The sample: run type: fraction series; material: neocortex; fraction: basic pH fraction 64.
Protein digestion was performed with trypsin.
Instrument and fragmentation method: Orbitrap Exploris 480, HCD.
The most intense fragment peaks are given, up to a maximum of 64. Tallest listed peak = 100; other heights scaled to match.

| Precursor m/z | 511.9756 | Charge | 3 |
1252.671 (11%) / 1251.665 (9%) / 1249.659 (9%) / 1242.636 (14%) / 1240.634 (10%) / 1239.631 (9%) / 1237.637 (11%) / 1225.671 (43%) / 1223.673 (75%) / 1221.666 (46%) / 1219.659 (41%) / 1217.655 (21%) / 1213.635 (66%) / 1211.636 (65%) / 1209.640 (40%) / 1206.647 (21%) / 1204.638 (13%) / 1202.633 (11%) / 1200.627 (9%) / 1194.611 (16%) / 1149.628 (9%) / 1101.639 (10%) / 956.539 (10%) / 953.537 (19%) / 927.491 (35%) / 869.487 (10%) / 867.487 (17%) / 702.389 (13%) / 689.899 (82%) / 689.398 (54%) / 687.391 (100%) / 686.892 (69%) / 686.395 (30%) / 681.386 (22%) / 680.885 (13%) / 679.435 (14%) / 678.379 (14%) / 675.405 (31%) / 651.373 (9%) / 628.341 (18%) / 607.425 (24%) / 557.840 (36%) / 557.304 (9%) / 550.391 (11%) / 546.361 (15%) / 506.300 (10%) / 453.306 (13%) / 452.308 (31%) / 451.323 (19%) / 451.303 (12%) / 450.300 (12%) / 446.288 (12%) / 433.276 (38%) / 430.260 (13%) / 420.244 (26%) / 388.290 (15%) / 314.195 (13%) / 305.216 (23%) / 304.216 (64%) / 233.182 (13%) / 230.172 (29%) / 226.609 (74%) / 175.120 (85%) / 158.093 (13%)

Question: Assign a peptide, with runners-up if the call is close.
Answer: [TMTpro]-QIEHDK[TMTpro]R (confidence 85%); [TMTpro]-QLEDHK[TMTpro]R (confidence 10%)
More than one peptide fits the precursor and some of the fragments.

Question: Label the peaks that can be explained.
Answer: 175.12 is y1 +R; 607.43 is y2 +K[TMTpro]; 304.22 is y2^2; 430.26 is y4^2 +HD; 1101.64 is y6 +IE; 433.28 is b1 +[TMTpro]-Q; 546.36 is b2 +I; 675.41 is b3 +E; 927.49 is b5 +HD; 158.09 is y1-NH3; 506.30 is p-NH3^3; 305.22 is cleaved tag

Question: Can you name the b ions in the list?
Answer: b1, b2, b3 and b5.

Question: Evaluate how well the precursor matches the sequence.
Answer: The deviation from the calculated m/z of 511.9713 is +8.4 ppm.

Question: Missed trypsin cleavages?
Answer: The enzyme failed to cut after K6, giving a count of 1.